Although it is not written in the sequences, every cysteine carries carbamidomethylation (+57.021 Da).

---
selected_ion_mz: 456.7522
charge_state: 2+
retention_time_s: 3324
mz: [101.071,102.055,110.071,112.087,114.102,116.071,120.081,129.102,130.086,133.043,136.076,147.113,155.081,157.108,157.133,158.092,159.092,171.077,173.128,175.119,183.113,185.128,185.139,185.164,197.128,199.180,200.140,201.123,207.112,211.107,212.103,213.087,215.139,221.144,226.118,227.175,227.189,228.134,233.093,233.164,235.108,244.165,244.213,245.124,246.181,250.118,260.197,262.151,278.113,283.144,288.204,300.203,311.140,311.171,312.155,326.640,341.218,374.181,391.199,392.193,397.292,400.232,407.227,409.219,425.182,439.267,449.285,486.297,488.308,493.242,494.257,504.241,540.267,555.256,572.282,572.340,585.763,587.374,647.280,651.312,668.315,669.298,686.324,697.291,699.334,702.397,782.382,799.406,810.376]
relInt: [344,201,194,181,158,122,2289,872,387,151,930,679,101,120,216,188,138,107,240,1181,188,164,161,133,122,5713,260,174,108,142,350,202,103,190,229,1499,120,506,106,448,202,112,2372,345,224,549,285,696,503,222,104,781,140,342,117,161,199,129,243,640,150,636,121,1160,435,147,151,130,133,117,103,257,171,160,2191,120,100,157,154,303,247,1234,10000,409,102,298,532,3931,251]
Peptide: ILNYFSR
Match probability: 90%
Runners-up: LLNYFSR (prob. 5%)
Mass alone cannot separate the I and L versions.
Error: +3.7 ppm; Bonds covered: 6 of 6; Stretches of unproven order: none
Labelled peaks, assuming the first: immonium R-NH3 (112.09); immonium F (120.08); immonium Y (136.08); y1-H2O (157.11); y1-NH3 (158.09); y1 (175.12); a2 (199.18); int(LN-CO) (200.14); int(FS-CO) (207.11); b2 (227.18); int(LN) (228.13); int(FS) (235.11); y2-NH3 (245.12); int(NY-CO) (250.12); y2 (262.15); int(NY) (278.11); int(YF-CO) (283.14); int(YF) (311.14); b3 (341.22); y6-H2O^2 (391.20); y3-NH3 (392.19); y3 (409.22); int(NYF) (425.18); y4-NH3 (555.26); y4 (572.28); y5-H2O (668.32); y5-NH3 (669.30); y5 (686.32); y6-NH3 (782.38); y6 (799.41)

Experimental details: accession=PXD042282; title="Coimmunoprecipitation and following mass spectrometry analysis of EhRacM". The material is from Entamoeba histolytica HM-1:IMSS. Recorded for this sample: strain: HM-1:IMSS; material: trophozoites; genotype: empty vector (pEhEx-HA mock); treatment: DSP crosslinking; medium: BIS medium; extract: anti-HA co-immunoprecipitation eluate. Digestion: trypsin. Note that the instrument was Orbitrap Fusion Lumos.